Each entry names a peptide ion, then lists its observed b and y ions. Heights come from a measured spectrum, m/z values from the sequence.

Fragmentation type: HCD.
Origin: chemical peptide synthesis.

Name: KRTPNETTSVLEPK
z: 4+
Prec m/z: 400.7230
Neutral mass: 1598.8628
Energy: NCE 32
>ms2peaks
147.113:17 y1
187.108:2 y3++
243.650:3 y4++
244.166:100 y2
299.177:2 b5++
339.177:1 b9+++
363.698:6 b6++
373.208:6 y3
386.251:1 b3
414.222:9 b7++
464.746:6 b8++
485.260:1 b13+++
486.292:32 y4
508.262:6 b9++
585.361:5 y5
597.347:4 b5
672.393:2 y6
726.389:7 b6
727.386:2 b13++
827.437:3 b7
END

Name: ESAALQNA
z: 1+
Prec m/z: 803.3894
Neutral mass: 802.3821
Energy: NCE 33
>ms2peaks
204.098:21 y2
217.082:6 b2
288.119:73 b3
332.156:34 y3
359.156:100 b4
472.240:35 b5
600.299:13 b6
END

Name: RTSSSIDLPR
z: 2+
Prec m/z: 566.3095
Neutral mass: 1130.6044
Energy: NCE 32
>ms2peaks
175.119:25 y1
272.172:10 y2
345.188:1 b3
385.256:100 y3
432.220:1 b4
500.283:2 y4
519.252:3 b5
632.336:3 b6
700.399:1 y6
747.363:100 b7
787.431:2 y7
860.447:15 b8
874.463:6 y8
957.500:6 b9
975.511:11 y9
END

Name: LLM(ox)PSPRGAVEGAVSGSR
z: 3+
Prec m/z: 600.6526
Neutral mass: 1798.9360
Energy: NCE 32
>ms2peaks
175.119:6 y1
227.175:11 b2
319.172:2 y3
374.211:3 b3
406.204:7 y4
505.273:3 y5
573.305:2 y12++
576.310:2 y6
621.831:4 y13++
633.331:6 y7
665.347:4 y14++
713.873:100 y15++
762.374:3 y8
787.391:25 y16++
843.933:3 y17++
989.501:2 y11
END

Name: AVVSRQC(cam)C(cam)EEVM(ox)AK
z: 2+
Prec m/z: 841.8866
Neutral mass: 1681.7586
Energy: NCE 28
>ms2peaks
147.113:44 y1
218.150:71 y2
365.185:92 y3
464.254:28 y4
513.314:19 b5
593.296:39 y5
610.263:60 b10++
659.798:43 b11++
756.834:31 y12++
768.834:17 b13++
801.404:54 b7
1090.477:35 b9
1219.519:100 b10
1318.588:88 b11
1465.623:35 b12
1536.660:20 b13
END

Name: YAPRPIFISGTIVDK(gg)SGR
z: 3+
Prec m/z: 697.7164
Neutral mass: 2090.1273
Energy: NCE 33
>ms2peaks
175.119:18 y1
235.108:13 b2
319.172:10 y3
388.206:8 y6++
423.237:8 b7++
488.262:4 b4
523.295:5 b9++
561.310:30 y4
676.337:54 y5
697.375:36 y12++
698.398:26 b6
775.406:100 y6
845.467:61 b7
888.490:27 y7
929.021:19 y16++
958.551:25 b8
989.537:17 y8
1045.583:9 b9
1046.559:17 y9
1102.604:12 b10
1133.591:25 y10
1203.652:15 b11
END

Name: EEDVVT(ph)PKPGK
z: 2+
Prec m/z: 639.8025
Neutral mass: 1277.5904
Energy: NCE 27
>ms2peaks
147.113:20 y1
204.134:5 y2
259.092:14 b2
301.187:100 y3
374.119:23 b3
453.246:8 y8++
473.188:21 b4
510.760:22 y9++
526.335:69 y5
572.256:7 b5
707.349:53 y6
806.417:57 y7
905.486:15 y8
978.418:14 b8
1020.513:45 y9
END

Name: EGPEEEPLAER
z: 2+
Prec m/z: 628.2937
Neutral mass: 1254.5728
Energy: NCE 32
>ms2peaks
175.119:9 y1
187.071:2 b2
284.124:5 b3
293.171:3 y5++
304.162:6 y2
375.199:11 y3
413.167:3 b4
488.283:4 y4
535.262:32 y9++
542.209:2 b5
563.772:3 y10++
585.336:100 y5
714.378:38 y6
843.421:33 y7
972.463:13 y8
1069.516:3 y9
END

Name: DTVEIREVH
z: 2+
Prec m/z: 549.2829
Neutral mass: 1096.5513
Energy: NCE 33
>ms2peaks
156.077:88 y1
217.082:35 b2
255.145:16 y2
327.190:8 y5++
391.711:6 y6++
441.246:49 y7++
445.193:7 b4
491.769:16 y8++
653.373:59 y5
714.378:29 b6
782.416:100 y6
843.421:30 b7
881.484:43 y7
942.489:38 b8
END

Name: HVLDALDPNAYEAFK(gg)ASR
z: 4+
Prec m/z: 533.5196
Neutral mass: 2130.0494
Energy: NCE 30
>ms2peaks
175.119:10 y1
237.135:21 b2
262.151:8 y2
288.167:6 y4++
333.188:31 y3
350.219:5 b3
361.701:8 y5++
397.219:4 y6++
456.562:21 y11+++
465.246:20 b4
536.283:100 b5
543.272:4 y8++
575.326:25 y4
578.791:7 y9++
635.812:5 y10++
649.367:26 b6
684.339:50 y11++
722.394:22 y5
764.394:38 b7
793.432:23 y6
922.474:23 y7
1085.537:17 y8
1156.575:10 y9
1270.617:4 y10
END

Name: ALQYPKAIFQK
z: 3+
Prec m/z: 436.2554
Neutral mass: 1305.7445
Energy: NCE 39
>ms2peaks
147.113:58 y1
185.128:54 b2
275.171:35 y2
313.187:10 b3
367.732:10 y6++
416.258:47 y7++
422.240:100 y3
443.263:2 b8++
497.790:7 y8++
535.324:38 y4
606.361:72 y5
701.398:6 b6
734.456:38 y6
772.435:3 b7
831.509:74 y7
994.572:8 y8
END

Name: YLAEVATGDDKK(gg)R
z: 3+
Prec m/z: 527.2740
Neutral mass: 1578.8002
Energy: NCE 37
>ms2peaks
175.119:19 y1
277.155:28 b2
330.693:8 y4++
348.192:4 b3
388.206:5 y5++
416.717:11 y6++
417.257:8 y2
467.241:50 y7++
502.760:43 y8++
545.352:37 y3
552.294:32 y9++
616.815:11 y10++
652.334:30 y11++
660.379:34 y4
708.876:10 y12++
775.406:15 y5
832.427:87 y6
933.475:100 y7
1004.512:88 y8
1103.580:19 y9
END